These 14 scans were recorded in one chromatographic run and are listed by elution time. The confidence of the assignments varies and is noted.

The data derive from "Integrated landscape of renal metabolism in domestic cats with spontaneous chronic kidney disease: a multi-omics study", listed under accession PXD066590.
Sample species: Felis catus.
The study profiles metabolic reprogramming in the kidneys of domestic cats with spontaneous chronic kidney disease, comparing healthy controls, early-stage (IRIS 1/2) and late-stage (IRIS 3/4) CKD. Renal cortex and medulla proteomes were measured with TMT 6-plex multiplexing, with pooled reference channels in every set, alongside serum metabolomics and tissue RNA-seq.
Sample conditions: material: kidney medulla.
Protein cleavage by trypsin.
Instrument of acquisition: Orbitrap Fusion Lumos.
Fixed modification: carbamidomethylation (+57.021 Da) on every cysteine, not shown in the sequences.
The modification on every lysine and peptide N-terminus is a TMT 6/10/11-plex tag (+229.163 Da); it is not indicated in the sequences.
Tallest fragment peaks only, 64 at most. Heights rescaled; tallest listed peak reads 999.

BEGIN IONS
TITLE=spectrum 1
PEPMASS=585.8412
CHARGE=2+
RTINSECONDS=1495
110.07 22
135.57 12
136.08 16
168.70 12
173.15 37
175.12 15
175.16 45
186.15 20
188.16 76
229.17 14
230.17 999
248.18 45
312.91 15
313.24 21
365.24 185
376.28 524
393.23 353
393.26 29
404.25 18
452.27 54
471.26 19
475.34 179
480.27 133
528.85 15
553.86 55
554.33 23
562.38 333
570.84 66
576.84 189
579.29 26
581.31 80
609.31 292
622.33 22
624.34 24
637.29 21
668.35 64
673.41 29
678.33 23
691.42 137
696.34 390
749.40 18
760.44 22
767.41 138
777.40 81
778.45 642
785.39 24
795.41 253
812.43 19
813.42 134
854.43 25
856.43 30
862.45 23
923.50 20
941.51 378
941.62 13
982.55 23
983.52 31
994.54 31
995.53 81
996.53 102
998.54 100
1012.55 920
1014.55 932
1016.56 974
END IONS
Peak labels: nothing assigned
Proposed sequence: unassigned

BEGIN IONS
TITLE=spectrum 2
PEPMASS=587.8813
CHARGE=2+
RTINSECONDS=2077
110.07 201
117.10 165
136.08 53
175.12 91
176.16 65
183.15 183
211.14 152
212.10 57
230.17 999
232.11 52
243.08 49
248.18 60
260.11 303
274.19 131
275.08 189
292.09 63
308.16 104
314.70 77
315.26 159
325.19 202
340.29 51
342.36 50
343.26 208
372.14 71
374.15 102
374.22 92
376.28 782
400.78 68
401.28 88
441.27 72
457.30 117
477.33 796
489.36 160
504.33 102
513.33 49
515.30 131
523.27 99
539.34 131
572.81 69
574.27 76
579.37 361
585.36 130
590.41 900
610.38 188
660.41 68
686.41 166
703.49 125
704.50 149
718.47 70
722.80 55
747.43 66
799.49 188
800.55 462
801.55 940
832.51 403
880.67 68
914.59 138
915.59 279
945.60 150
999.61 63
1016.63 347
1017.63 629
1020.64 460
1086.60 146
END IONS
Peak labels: nothing assigned
Proposed sequence: none found

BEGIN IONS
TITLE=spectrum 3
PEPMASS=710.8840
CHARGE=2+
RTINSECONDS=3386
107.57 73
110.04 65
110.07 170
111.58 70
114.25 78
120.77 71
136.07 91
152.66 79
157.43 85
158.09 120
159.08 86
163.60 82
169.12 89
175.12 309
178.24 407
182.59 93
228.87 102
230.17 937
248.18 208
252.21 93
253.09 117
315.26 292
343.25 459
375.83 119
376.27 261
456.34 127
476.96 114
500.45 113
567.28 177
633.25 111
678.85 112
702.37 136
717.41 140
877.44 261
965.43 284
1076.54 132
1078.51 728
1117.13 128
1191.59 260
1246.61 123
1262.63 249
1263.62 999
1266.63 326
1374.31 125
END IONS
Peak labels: 158.09 (y1-NH3) | 175.12 (y1) | 230.17 (tag ion) | 315.26 (a1) | 343.25 (b1) | 456.34 (b2) | 702.37 (p-NH3²⁺) | 717.41 (b4) | 877.44 (b5) | 965.43 (y8) | 1076.54 (b7) | 1078.51 (y9)
Proposed sequence: ILCTCAQGLR
Match confidence: 90%
Precursor mass error: +0.4 ppm
Share of listed intensity explained: 43%
Bond coverage: 6 of 9
Residues whose order the peaks leave open: C3-T4, A6-Q7, G8-L9

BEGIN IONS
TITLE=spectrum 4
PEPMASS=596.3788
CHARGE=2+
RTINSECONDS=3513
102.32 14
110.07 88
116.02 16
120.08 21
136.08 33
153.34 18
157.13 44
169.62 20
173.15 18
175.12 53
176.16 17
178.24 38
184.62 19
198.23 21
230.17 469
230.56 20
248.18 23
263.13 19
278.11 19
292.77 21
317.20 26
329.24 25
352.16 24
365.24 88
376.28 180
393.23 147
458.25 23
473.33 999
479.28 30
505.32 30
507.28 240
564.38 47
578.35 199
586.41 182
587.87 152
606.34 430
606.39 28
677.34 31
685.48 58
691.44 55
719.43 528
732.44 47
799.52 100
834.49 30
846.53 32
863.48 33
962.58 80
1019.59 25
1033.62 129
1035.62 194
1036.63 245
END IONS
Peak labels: nothing assigned
Proposed sequence: unidentified

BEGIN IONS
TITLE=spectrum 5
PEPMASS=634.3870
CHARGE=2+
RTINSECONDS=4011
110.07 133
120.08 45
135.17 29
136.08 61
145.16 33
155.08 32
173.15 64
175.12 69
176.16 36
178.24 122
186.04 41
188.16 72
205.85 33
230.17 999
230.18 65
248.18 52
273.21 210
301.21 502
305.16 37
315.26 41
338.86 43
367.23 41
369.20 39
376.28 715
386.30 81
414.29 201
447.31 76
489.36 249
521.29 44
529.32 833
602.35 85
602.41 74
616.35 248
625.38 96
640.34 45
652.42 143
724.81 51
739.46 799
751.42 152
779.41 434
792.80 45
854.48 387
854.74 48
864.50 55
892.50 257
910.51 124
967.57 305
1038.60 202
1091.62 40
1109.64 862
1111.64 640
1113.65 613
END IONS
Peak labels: 136.08 (immonium Y) | 230.17 (tag ion) | 273.21 (a1) | 301.21 (b1) | 376.28 (y1) | 489.36 (y2) | 616.35 (b4) | 625.38 (p-H2O²⁺) | 652.42 (y3) | 751.42 (a5) | 779.41 (b5) | 892.50 (b6) | 967.57 (y6)
Proposed sequence: ASVEYIK
Match confidence: 25%

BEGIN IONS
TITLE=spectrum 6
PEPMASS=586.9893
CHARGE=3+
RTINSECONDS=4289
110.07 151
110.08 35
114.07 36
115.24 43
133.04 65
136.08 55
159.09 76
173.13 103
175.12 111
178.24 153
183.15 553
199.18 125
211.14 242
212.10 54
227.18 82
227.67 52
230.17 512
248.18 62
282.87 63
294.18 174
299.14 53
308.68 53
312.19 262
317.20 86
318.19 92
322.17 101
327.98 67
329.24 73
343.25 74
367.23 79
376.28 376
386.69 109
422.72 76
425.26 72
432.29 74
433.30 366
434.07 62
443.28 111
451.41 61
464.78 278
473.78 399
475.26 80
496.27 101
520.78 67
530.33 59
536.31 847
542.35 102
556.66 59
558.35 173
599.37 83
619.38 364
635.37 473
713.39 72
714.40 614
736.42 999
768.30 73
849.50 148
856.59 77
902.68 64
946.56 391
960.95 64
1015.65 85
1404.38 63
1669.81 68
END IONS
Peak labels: 159.09 (immonium W) | 230.17 (tag ion) | 299.14 (internal PNS) | 329.24 (b1) | 376.28 (y1) | 433.30 (y2) | 443.28 (b2) | 542.35 (b3) | 599.37 (b4) | 619.38 (y3) | 714.40 (b5)
Proposed sequence: VNVGDPNSQWGK
Match confidence: 99%
Precursor mass error: -0.3 ppm
Share of listed intensity explained: 25%
Bond coverage: 8 of 11
Residues whose order the peaks leave open: P6-Q9

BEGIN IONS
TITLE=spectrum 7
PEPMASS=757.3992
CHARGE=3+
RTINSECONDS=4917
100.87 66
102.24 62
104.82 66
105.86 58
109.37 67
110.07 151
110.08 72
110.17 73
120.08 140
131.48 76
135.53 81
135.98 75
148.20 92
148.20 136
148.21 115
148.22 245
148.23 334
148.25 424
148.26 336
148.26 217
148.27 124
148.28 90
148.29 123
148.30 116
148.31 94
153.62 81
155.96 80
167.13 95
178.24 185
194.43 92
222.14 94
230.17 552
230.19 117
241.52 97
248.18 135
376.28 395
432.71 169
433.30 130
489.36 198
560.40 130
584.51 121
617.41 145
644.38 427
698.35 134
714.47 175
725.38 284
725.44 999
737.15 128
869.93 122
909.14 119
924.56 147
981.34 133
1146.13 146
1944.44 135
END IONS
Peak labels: 120.08 (immonium F) | 230.17 (tag ion) | 376.28 (y1) | 489.36 (y2) | 560.40 (y3) | 617.41 (y4) | 714.47 (y5)
Proposed sequence: GTM(+15.99)GSNALSFSSGGGPGAIK
Match confidence: 90%
Precursor mass error: -0.9 ppm
Share of listed intensity explained: 19%
Bond coverage: 5 of 19
Residues whose order the peaks leave open: G1-G15

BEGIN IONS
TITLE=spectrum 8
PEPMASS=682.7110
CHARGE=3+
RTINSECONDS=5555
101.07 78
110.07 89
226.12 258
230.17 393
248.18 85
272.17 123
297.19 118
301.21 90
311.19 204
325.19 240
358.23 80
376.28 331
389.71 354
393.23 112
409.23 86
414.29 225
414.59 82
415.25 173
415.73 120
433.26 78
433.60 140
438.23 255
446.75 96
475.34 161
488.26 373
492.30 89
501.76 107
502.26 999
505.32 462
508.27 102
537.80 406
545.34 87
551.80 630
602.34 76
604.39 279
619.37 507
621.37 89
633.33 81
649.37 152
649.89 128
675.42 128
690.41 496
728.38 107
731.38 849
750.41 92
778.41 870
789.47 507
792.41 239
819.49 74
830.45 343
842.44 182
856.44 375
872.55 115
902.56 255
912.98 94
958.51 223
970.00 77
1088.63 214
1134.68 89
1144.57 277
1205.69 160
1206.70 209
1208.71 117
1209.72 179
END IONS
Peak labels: 101.07 (immonium Q) | 110.07 (immonium H) | 230.17 (tag ion) | 272.17 (y2) | 409.23 (y3) | 602.34 (y5-NH3) | 619.37 (y5) | 649.37 (y12-H2O²⁺) | 690.41 (y6) | 731.38 (b5) | 789.47 (y7) | 830.45 (b6) | 902.56 (y8) | 958.51 (b7) | 1088.63 (y10) | 1144.57 (b9)
Proposed sequence: ELSGDVQGELVAPLHPR
Match confidence: 99%
Precursor mass error: +0.2 ppm
Share of listed intensity explained: 32%
Bond coverage: 9 of 16
Residues whose order the peaks leave open: E1-D5, G8-E9, P13-L14, P16-R17

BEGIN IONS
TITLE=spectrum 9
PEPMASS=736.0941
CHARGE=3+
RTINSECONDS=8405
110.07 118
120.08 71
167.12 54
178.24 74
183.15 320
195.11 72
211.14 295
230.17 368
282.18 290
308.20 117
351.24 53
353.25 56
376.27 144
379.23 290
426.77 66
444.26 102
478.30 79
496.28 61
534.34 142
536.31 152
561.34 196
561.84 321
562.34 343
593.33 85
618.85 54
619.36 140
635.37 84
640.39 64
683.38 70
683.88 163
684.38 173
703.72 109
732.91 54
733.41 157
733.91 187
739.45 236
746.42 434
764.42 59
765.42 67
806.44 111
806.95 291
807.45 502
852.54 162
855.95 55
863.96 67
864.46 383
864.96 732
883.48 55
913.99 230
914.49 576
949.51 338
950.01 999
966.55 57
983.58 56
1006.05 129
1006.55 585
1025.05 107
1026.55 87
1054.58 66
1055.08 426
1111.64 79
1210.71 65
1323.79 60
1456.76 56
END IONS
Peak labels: 110.07 (immonium H) | 230.17 (tag ion) | 376.27 (y1) | 444.26 (b2) | 534.34 (y3) | 640.39 (b4) | 739.45 (b5) | 746.42 (y5) | 852.54 (b6) | 883.48 (y6) | 983.58 (b7) | 1111.64 (b8) | 1210.71 (b9) | 1323.79 (b10)
Proposed sequence: VDPVVIMQVIHPDGTK
Match confidence: 90%
Precursor mass error: +0.3 ppm
Share of listed intensity explained: 17%
Bond coverage: 11 of 15
Residues whose order the peaks leave open: V1-D2, P3-V4, P12-D13, G14-T15

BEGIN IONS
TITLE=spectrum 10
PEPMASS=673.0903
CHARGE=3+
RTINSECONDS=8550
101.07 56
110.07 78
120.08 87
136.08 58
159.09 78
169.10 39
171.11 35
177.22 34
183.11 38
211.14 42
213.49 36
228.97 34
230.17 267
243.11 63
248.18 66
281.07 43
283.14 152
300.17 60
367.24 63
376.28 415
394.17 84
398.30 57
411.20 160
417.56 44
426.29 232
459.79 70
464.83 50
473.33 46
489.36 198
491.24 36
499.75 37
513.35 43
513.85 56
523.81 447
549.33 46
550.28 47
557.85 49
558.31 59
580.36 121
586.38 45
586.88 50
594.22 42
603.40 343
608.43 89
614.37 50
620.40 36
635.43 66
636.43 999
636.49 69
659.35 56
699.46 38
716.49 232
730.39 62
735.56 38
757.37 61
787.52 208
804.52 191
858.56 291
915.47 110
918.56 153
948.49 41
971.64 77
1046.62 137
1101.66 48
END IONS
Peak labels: nothing assigned
Proposed sequence: unassigned

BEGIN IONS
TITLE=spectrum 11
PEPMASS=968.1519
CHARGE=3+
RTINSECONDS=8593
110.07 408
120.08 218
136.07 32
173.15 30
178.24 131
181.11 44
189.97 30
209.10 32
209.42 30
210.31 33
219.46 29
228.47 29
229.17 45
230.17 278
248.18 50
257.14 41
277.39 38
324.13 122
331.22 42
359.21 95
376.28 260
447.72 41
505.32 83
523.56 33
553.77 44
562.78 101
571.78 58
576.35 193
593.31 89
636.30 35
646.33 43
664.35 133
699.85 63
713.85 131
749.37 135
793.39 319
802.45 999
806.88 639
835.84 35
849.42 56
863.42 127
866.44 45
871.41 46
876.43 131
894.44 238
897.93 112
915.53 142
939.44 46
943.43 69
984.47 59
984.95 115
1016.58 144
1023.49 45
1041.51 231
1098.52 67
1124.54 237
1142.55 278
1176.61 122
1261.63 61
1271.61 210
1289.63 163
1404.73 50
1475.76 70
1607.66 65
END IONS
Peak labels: nothing assigned
Proposed sequence: unassigned
Several fragments fit a peptide of similar m/z: EFSAETFTFHADLCTLPEAEK (3+), giving 376.28 (y1) | 505.32 (y2) | 576.35 (y3) | 593.31 (b3) | 664.35 (b4) | 793.39 (b5) | 802.45 (y5) | 894.44 (b6) | 915.53 (y6) | 1016.58 (y7) | 1041.51 (b7) | 1142.55 (b8) | 1176.61 (y8) | 1289.63 (b9) | 1404.73 (y10) | 1475.76 (y11)

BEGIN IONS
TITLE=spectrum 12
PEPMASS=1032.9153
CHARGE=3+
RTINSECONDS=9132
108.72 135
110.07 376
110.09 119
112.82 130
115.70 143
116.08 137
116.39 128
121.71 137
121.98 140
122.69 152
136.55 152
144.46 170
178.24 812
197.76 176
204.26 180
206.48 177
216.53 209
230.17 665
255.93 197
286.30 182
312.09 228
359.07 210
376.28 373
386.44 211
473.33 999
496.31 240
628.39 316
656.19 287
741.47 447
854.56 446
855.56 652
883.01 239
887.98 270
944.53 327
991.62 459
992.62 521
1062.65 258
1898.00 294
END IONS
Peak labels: 110.07 (immonium H) | 230.17 (tag ion) | 376.28 (y1) | 473.33 (y2) | 496.31 (b7²⁺) | 628.39 (b4) | 741.47 (b5) | 854.56 (b6) | 991.62 (b7) | 992.62 (b7+i) | 1062.65 (b8)
Proposed sequence: LVEGILHAPEAGWGNLVYVVNYPK
Match confidence: 90%
Precursor mass error: +0.9 ppm
Share of listed intensity explained: 45%
Bond coverage: 7 of 23
Residues whose order the peaks leave open: L1-G4, P9-Y22

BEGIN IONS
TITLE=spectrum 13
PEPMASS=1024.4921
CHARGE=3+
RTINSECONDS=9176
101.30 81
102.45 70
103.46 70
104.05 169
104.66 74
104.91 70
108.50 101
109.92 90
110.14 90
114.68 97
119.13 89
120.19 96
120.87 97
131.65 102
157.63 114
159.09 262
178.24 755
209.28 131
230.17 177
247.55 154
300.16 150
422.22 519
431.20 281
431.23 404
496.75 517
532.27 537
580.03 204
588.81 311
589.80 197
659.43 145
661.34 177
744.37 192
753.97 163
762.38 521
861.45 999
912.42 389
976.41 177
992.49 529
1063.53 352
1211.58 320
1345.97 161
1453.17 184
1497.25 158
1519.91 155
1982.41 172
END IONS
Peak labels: 104.05 (immonium M) | 159.09 (immonium W) | 230.17 (tag ion) | 300.16 (internal ALD) | 431.20 (internal MALD) | 661.34 (b4) | 744.37 (b5-H2O) | 762.38 (b5) | 861.45 (b6) | 912.42 (y8-CH4SO) | 976.41 (y8) | 992.49 (b7) | 1063.53 (b8) | 1211.58 (y10-CH4SO)
Proposed sequence: STQDTVMALDALSAYWIASHTM(+15.99)EER
Match confidence: 90%
Precursor mass error: -1.1 ppm
Share of listed intensity explained: 43%
Bond coverage: 6 of 24
Residues whose order the peaks leave open: S1-D4, L9-I17, A18-R25

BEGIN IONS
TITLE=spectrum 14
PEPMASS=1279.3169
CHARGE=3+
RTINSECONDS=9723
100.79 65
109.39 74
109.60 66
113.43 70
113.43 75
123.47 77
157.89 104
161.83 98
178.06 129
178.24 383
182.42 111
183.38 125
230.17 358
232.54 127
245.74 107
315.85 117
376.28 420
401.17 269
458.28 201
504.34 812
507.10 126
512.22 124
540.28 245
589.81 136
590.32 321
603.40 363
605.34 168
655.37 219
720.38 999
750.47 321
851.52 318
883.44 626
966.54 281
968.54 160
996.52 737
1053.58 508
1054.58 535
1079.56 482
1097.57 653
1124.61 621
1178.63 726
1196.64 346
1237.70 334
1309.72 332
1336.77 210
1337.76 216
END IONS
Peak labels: nothing assigned
Proposed sequence: not identified